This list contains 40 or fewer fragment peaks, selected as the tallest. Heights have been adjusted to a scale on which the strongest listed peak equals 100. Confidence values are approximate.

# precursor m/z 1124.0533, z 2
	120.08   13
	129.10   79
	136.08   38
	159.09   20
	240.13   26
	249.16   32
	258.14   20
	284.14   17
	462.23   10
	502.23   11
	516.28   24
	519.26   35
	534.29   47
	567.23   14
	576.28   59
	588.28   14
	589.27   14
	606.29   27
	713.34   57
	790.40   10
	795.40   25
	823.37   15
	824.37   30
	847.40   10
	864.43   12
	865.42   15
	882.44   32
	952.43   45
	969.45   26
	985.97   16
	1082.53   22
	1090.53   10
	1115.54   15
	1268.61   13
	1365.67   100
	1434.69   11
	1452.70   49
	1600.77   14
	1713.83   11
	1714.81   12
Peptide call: YLKENFSPWIQQHGGWEK [99%]
Modified residues: none
Calculated mass: 2246.0909 Da
Explained intensity: 87%
Protein: Apoptosis facilitator Bcl-2-like protein 14 (BCL2L14, Q9BZR8)
Location: 300-317
Protein's organism: Homo sapiens
Observed mass: 2246.092 Da
Order not fixed by the main ion series: Y1-L2, K3-E4, N5-F6, W16-K18
Annotated peaks: 1365.67 (y11+); 129.10 (y1-H2O+); 576.28 (y5+); 713.34 (y6+); 1452.70 (y12+); 534.29 (b4+); 952.43 (y8-NH3+); 136.08 (Imm-Y); 519.26 (y4+); 882.44 (b7+); 249.16 (a2+); 824.37 (y7-NH3+); 969.45 (y8+); 795.40 (b6+); 516.28 (b4-H2O+); 1082.53 (y9+); 258.14 (y2-H2O+); 159.09 (Imm-W); 284.14 (int(PW)); 985.97 (y16++); 823.37 (y7-H2O+); 1115.54 (prec-NH3++); 865.42 (b7-NH3+); 120.08 (Imm-F); 1268.61 (y10+); 864.43 (b7-H2O+); 1434.69 (y12-H2O+); 1713.83 (y14+); 502.23 (y4-NH3+); 790.40 (int(PWIQQH)); 462.23 (y3+)

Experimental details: Biological source: Homo sapiens. The protein sample was treated with trypsin for digestion. The experiment used HCD for fragmentation.